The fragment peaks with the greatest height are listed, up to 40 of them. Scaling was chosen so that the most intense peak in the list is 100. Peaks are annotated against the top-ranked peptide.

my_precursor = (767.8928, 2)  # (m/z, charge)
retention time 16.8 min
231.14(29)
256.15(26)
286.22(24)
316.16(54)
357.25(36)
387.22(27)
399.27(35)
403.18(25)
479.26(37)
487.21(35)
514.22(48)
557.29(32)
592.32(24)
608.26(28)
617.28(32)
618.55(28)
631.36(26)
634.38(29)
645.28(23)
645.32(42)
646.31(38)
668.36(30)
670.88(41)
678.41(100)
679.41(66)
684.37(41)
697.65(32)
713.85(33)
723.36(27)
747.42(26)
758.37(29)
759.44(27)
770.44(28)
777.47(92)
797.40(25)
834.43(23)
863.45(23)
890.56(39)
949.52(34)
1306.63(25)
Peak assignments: {"678.41": "y6", "777.47": "y7 +V", "890.56": "y8 +L", "316.16": "b3 +ISD", "387.22": "b4 +A", "645.32": "b6 +EE", "758.37": "b7 +L", "617.28": "a6"}
Plausible peptides:
1. ISDAEELVTSTELK	0.90
Molecular formula: C65H111N15O27 | Calculated mass: 1533.7774 Da | Precursor mass error: -4.1 ppm | Cleavages seen: 5 of 13 | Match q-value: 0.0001 | Protein: Kinetochore protein NDC80 (NDC80, P40460) | Protein positions: 614-627 | Taxon: Saccharomyces cerevisiae | Order taken from the database: I1-D3, T9-K14

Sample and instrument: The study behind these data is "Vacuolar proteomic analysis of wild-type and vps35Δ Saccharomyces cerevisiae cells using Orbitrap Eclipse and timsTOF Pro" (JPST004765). Species: Saccharomyces cerevisiae. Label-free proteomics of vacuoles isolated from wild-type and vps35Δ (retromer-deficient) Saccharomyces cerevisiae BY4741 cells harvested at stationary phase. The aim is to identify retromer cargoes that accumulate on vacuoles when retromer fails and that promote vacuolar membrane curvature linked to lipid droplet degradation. Conditions of this sample: strain: BY4741; material: isolated vacuoles; genotype: vps35 deletion; time: stationary phase. Proteolysis was carried out with trypsin. Low-resolution MS/MS; allow 0.5 m/z on fragment masses.